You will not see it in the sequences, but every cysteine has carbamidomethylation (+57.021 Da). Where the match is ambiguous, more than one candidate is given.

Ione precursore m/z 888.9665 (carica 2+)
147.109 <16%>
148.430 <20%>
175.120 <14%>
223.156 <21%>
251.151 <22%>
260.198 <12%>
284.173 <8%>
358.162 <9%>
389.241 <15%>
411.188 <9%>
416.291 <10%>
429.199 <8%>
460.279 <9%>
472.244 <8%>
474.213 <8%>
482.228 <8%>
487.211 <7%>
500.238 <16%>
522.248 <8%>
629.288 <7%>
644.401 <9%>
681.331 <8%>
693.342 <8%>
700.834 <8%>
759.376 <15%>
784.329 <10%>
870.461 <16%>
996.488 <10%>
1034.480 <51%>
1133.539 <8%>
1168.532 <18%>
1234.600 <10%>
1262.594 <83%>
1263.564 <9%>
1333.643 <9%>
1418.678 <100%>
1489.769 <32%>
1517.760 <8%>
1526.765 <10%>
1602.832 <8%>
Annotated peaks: 260.198 y2 +LK, 416.291 y4 +GV, 644.401 y6 +EV, 1526.765 y14, 251.151 b2 +HL, 693.342 b6, 1034.480 b9 +PED, 1133.539 b10 +V, 1262.594 b11 +E, 681.331 b12^2 +V, 1418.678 b13 +G, 1517.760 b14 +V, 759.376 b14^2, 700.834 b13-H2O^2, 223.156 a2
Top candidate: HLGDNRPEDVEVGVLK (0.99)
Mods: none
Explained intensity: 56%
Bonds covered: 8 of 15
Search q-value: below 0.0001
From protein: c-Myc-binding protein (g.16674, A0A1B6GYV9)
Order not fixed by the main ion series: H1-L2, G3-R6, P7-D9, L15-K16

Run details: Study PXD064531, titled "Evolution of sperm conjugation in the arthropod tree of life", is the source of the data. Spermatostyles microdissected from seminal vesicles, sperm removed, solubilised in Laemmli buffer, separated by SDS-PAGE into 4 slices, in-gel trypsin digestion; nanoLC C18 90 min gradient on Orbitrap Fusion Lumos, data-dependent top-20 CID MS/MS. Sample details: organism: Cuerna striata; material: spermatostyles (pooled from several males); extract: SDS-PAGE gel slice, in-gel tryptic digest; fraction: gel slice 4. Protein digestion was performed with trypsin. Instrument = Orbitrap Fusion Lumos.